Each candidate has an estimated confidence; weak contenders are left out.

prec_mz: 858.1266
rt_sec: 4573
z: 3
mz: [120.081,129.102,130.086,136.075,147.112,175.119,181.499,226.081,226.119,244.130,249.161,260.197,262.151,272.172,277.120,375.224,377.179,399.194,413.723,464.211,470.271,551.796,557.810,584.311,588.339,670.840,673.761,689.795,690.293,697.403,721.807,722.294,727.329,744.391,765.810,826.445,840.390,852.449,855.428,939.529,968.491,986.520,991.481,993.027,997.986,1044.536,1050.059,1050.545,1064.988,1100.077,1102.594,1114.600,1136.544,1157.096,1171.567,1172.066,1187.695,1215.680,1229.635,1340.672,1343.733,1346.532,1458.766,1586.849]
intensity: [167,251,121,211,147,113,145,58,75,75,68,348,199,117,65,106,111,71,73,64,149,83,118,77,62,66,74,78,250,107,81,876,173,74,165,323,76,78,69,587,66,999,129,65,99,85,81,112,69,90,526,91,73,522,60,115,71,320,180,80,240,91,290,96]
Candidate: GRQEILELYLQDKPTAENVDIK
Chance of being right: 0.99
PTMs: none
Elemental formula: C113H186N30O38
Error: +1.4 ppm
Matched intensity: 61%
Measured neutral mass: 2571.358 Da
Peak identities: y_9 at 986.520, b_8 at 939.529, b_9 at 1102.594, b_20^2 at 1157.096, y_2 at 260.197, b_7 at 826.445, b_10 at 1215.680, b_12 at 1458.766, y_1-H2O at 129.102, b_11 at 1343.733, imm(Y) at 136.075, y_11 at 1229.635, b_8^2 at 470.271, y_1 at 147.112, y_1-NH3 at 130.086, y_10^2 at 557.810, b_6 at 697.403, y_3 at 375.224, b_13 at 1586.849, y_10 at 1114.600, b_9^2 at 551.796, b_18^2 at 1050.059, y_12-NH3 at 1340.672, precursor-NH3^3 at 852.449, b_5 at 584.311, internal-DK at 244.130, b_7^2 at 413.723, y_12-NH3^2 at 670.840, y_9-H2O at 968.491, b_17^2 at 993.027, y_5 at 588.339

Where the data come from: In terms of species, the sample is from Lathyrus oleraceus. Sample details: material: chloroplast membrane fraction; extract: sucrose gradient membrane fraction, in-gel tryptic digest. The protease here was trypsin. Measurements were performed with Orbitrap Eclipse as the instrument.